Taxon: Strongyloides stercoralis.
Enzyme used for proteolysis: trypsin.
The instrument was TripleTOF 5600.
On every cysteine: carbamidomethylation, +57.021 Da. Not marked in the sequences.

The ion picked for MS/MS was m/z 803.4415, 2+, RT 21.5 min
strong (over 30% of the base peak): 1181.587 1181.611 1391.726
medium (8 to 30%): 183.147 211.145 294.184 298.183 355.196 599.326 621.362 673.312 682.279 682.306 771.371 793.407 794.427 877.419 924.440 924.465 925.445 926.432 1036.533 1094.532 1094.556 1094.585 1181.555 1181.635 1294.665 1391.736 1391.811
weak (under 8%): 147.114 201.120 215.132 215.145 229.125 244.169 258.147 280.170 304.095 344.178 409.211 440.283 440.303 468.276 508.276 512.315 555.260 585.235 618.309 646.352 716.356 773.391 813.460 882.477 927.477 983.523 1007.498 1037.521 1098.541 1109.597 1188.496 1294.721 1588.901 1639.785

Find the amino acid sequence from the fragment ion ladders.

The precursor has m/z 803.4415 and charge 2+, which gives a neutral mass of 1604.868 Da.

Stepping through the y ions from the C-terminus, beginning from water plus a proton (19.018):
y1 147.114: +128.096 = K
y2 294.184: +147.070 = F
y3 409.211: +115.027 = D
y4 508.276: +99.065 = V
y5 621.362: +113.086 = L/I
y7 793.407: +172.045 = a gap (could be D + G, in either order)
y8 924.440: +131.033 = M
y9 1037.521: +113.081 = L/I
y10 1094.556: +57.035 = G
y11 1181.587: +87.031 = S
y12 1294.665: +113.078 = L/I
y13 1391.726: +97.061 = P
Step from the final y ion to the whole peptide (MH+): 214.15 = a gap (could be L/I + T, in either order)

With a proton (1.007) as the starting point, the b ladder from the N-terminus reads:
b? 512.315: +511.308 = residues not identified by this step
b? 813.460: +301.145 = residues not identified by this step

Reading, N- to C-terminus: <gap 214.15>PLSGLM<gap 172.045>LVDFK (unresolved stretches are given as masses). I and L are not distinguished.

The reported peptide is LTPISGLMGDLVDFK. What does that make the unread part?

214.15 Da is LT, whose residues add up to 214.132.
172.045 Da is GD, whose residues add up to 172.048.
Calculated mass 1604.848 Da; observed 1604.868 Da.

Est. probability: 0.99
Peak annotations: 147.114 y1, 258.147 int ISG, 294.184 y2, 304.095 int MGD, 355.196 int PISG, 409.211 y3, 508.276 y4, 512.315 b5, 599.326 int PISGLM, 621.362 y5, 793.407 y7, 794.427 precursor-H2O++, 813.460 b8, 924.440 y8, 1037.521 y9, 1094.556 y10, 1181.587 y11, 1294.665 y12, 1391.726 y13